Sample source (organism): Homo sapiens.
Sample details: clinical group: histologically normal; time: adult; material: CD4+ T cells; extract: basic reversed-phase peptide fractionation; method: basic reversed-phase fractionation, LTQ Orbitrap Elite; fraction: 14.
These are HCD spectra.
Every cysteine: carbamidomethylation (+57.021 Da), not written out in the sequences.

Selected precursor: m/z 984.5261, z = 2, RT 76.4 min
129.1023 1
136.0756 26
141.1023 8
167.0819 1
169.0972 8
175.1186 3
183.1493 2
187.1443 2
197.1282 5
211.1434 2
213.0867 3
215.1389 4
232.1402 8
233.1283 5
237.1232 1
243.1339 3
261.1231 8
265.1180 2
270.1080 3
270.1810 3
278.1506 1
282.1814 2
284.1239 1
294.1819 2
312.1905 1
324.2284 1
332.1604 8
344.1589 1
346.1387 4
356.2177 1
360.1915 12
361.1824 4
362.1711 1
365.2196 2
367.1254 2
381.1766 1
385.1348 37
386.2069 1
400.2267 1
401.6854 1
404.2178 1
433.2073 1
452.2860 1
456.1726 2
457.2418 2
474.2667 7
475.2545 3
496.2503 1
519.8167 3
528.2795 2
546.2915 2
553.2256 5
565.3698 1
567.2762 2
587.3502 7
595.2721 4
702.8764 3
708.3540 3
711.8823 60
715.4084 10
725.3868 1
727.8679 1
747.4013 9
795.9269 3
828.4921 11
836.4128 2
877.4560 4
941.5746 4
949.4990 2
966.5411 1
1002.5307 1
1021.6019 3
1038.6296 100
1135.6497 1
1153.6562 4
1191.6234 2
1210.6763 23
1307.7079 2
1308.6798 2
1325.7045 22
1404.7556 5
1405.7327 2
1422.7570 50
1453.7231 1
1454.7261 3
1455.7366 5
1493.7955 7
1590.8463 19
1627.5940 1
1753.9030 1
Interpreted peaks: y1 +R at 175.1186, y2 +G at 232.1402, y3 +E at 361.1824, y4 +L at 474.2667, y5 +L at 587.3502, y6 +Q at 715.4084, y7 +L at 828.4921, y8 +I at 941.5746, y9 +P at 1038.6296, y9 2+ at 519.8167, y10 +D at 1153.6562, y11 +G at 1210.6763, y12 +N(+0.98) at 1325.7045, y13 +P at 1422.7570, y13 2+ at 711.8823, y14 +A at 1493.7955, y14 2+ at 747.4013, y15 +P at 1590.8463, y15 2+ at 795.9269, y16 +Y at 1753.9030, y16 2+ at 877.4560, b2 +LT at 215.1389, b4 +YP at 475.2545, b5 +A at 546.2915, y3-NH3 at 344.1589, y9-NH3 at 1021.6019, y10-H2O at 1135.6497, y12-NH3 at 1308.6798, y13-H2O at 1404.7556, y13-NH3 at 1405.7327, y13-H2O 2+ at 702.8764, b2-H2O at 197.1282, b3-H2O at 360.1915, b4-H2O at 457.2418, b5-H2O at 528.2795, a2 at 187.1443, internal PA-CO at 141.1023, internal PA at 169.0972, internal PI-CO at 183.1493, internal PI at 211.1434, internal PN(+0.98) at 213.0867, internal YP-CO at 233.1283, internal TY-CO at 237.1232, internal LE at 243.1339, internal YP at 261.1231, internal TY at 265.1180, internal PN(+0.98)G at 270.1080, internal APN(+0.98) at 284.1239, internal PIL at 324.2284, internal YPA at 332.1604, internal LLE at 356.2177, internal TYP at 362.1711, internal PAPN(+0.98) at 381.1766, internal PN(+0.98)GD at 385.1348, internal TYPA at 433.2073, internal PILQ at 452.2860, internal PAPN(+0.98)GD at 553.2256, internal PILQL at 565.3698, internal PN(+0.98)GDPI at 595.2721, immonium Y at 136.0756
Call: LTYPAPN(+0.98)GDPILQLLEGR
How sure: 0.99
Close rivals: nothing close
Molecular formula: C89H142N22O28
Monoisotopic mass: 1967.0364 Da
Share of listed intensity explained: 90%
Bond coverage: 16 of 17
Protein match: Protein unc-13 homolog D (UNC13D, Q70J99)
Protein's organism: Homo sapiens